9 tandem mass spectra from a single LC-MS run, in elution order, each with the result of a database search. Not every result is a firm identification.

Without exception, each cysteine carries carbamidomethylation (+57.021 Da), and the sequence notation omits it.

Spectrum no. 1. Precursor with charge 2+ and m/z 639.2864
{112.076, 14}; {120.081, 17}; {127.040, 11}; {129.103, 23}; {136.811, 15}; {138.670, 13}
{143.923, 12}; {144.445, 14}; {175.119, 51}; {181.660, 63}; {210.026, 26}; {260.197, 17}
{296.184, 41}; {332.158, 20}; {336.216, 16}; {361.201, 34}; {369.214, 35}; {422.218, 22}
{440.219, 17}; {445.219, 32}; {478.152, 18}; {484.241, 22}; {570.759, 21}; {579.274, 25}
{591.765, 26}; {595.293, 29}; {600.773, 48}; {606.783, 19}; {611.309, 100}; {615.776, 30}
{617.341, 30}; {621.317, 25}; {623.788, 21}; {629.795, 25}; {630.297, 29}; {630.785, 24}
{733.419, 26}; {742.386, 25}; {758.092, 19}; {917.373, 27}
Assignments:
ion	m/z
y1	175.119
y2	361.201
b8	917.373
p-NH3(2+)	630.785
imm(F)	120.081
Best hit: FDRDPNGDWR
Confidence: 60%
Next best: something unlisted 40%

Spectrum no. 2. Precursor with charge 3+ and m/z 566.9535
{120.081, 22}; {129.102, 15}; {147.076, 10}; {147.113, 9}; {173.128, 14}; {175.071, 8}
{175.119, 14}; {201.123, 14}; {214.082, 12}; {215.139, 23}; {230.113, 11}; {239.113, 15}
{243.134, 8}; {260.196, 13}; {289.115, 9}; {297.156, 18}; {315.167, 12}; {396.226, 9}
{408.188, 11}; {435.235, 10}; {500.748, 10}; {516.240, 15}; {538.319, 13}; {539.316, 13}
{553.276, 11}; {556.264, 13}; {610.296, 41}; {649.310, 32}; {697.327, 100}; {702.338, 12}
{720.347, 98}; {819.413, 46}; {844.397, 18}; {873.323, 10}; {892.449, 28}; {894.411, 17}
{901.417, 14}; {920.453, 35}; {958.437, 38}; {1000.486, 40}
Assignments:
ion	m/z
y1	175.119
y3	435.235
y8	1000.486
y8(2+)	500.748
b2	243.134
y9-NH3(2+)	556.264
y13-NH3(2+)	720.347
a2	215.139
internal TGA	230.113
internal AVQP	396.226
Best hit: LETGAVQPTTHEPYR
Confidence: 90%
Next best: -

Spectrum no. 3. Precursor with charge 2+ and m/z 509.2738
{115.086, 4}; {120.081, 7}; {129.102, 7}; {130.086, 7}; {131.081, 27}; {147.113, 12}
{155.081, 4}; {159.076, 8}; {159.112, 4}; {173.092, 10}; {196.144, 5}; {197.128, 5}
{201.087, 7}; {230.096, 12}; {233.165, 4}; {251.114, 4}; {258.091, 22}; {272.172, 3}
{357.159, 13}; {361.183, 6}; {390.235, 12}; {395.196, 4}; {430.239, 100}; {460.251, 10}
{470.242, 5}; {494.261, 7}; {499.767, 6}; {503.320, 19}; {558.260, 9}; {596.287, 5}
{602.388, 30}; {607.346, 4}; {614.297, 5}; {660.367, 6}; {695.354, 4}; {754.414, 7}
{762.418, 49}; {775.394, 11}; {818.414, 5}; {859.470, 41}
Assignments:
ion	m/z
y1	147.113
y4	390.235
y5	503.320
y6	602.388
y7	762.418
y8	859.470
y8(2+)	430.239
b2	159.076
y1-H2O	129.102
y1-NH3	130.086
a2	131.081
internal PC-CO	230.096
internal PC	258.091
internal PCV	357.159
internal PCVL	470.242
internal PCVLGS	614.297
Best hit: SAPCVLGSVK
Confidence: 99%
Next best: -
Apparently also in the isolation window: QLDSIVGER (2+, m/z 508.77): y3 361.183, y4 460.251, y6 660.367, y7 775.394

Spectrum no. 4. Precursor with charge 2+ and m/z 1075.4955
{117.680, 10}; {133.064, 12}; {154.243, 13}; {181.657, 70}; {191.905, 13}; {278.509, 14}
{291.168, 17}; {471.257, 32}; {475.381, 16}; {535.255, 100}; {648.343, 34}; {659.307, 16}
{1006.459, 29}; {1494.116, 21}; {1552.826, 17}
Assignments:
ion	m/z
y3	291.168
y5	535.255
y6	648.343
y9	1006.459
b8	659.307
y5-CH4SO	471.257
Best hit: DAVGSGTAAGSAGAAGWDLPM[Oxidation]SGK
Confidence: 60%
Next best: something unlisted 40%

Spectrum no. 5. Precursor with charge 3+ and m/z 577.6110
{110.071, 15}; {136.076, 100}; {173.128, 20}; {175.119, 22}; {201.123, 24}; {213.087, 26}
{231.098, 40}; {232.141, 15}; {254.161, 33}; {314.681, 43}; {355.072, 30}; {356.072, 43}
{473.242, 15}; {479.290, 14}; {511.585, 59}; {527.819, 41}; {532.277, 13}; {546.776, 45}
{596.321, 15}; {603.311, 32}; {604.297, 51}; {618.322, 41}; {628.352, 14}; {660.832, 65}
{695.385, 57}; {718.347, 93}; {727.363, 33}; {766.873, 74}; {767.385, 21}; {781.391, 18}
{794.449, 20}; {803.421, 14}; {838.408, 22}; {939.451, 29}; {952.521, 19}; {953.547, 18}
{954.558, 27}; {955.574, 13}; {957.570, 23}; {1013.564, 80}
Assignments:
ion	m/z
y1	175.119
y4	532.277
y5	603.311
y7	803.421
y9	1013.564
y13(2+)	727.363
y13-H2O(2+)	718.347
imm(H)	110.071
imm(Y)	136.076
Best hit: GGYMDGHPLTVAEVER
Confidence: 90%
Next best: -

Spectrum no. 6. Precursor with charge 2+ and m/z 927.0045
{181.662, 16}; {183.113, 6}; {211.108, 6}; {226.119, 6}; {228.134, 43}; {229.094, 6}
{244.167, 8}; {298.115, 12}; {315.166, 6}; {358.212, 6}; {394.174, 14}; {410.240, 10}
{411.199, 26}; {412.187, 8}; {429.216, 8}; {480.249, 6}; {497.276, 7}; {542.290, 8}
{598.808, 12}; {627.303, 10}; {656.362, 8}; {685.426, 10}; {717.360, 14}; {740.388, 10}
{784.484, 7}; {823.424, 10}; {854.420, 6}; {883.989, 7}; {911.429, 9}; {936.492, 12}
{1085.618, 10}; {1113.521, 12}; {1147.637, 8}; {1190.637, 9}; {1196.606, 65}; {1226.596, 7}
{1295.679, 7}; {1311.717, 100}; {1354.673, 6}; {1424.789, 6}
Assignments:
ion	m/z
y2	244.167
y3	358.212
y6	685.426
y7	784.484
y10	1085.618
y12	1311.717
y12(2+)	656.362
y13	1424.789
b2	228.134
b4	429.216
b5	542.290
b2-NH3	211.108
b4-H2O	411.199
b4-NH3	412.187
internal NN	229.094
internal NSL	315.166
internal PESDVV	627.303
Best hit: LNNSLPESDVVLTINPK
Confidence: 98%
Next best: -

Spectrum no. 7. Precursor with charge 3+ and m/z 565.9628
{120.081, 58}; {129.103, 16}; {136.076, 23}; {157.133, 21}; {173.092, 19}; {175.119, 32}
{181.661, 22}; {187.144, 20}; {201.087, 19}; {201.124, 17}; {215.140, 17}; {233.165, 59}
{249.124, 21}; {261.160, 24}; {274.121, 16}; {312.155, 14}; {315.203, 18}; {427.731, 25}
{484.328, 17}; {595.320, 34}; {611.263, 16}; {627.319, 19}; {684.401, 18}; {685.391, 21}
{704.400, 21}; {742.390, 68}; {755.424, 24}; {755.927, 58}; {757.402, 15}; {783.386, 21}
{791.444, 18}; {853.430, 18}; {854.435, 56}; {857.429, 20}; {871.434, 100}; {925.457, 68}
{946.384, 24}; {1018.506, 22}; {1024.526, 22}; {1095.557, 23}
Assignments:
ion	m/z
y3	315.203
y7	783.386
y9	925.457
y10	1024.526
y11	1095.557
y13(2+)	627.319
b2	215.140
y1-H2O	129.103
y2-NH3	201.124
b3-H2O	312.155
a2	187.144
Best hit: LTDLSAAVAAAEHMPAK
Confidence: 99%
Next best: -
Apparently also in the isolation window: LFEFGTVYR (2+, m/z 566.29): y1 175.119, b2 261.160, y5 595.320, y6 742.390, y7 871.434, y8 1018.506

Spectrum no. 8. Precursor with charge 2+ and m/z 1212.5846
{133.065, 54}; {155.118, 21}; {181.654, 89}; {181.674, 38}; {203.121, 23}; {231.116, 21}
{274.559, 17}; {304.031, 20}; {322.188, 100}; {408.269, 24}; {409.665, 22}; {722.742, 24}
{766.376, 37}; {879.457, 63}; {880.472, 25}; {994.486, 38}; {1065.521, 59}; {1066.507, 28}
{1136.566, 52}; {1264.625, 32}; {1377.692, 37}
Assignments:
ion	m/z
y2	322.188
y6	766.376
y7	879.457
y8	994.486
y9	1065.521
y10	1136.566
y11	1264.625
y12	1377.692
b2	231.116
a2	203.121
Best hit: VMVGDGAMGTQLQAADLTLDDFR
Confidence: 90%
Next best: -

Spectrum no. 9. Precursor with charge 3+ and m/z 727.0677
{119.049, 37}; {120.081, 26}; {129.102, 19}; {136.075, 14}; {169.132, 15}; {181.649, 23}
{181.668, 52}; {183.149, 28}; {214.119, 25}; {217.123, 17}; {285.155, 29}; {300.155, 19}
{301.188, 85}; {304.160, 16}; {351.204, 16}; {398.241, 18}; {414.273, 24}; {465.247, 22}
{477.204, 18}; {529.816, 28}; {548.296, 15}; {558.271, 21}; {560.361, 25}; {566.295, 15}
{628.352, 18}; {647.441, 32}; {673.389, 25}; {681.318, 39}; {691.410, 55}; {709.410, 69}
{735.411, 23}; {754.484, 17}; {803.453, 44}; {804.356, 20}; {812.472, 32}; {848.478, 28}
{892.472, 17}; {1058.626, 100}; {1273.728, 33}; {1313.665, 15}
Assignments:
ion	m/z
y3	301.188
y4	414.273
y7	754.484
b3	300.155
y1-H2O	129.102
Best hit: LGELAVEAGLDEDLLQVLPGK
Confidence: 90%
Next best: -
Apparently also in the isolation window: VNALCPGPVNTPLLQELFAK (3+, m/z 727.73): b2 214.119, b3 285.155, b4 398.241, b5 558.271, y9 1058.626

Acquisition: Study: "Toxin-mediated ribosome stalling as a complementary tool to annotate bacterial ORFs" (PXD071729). Material from Mycobacterium tuberculosis H37Rv was analysed. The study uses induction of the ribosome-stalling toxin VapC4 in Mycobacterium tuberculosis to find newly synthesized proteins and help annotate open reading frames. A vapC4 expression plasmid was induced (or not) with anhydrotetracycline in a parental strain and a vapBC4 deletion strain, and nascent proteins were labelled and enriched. Cleavage enzyme: trypsin. Analysis was carried out on Orbitrap Eclipse.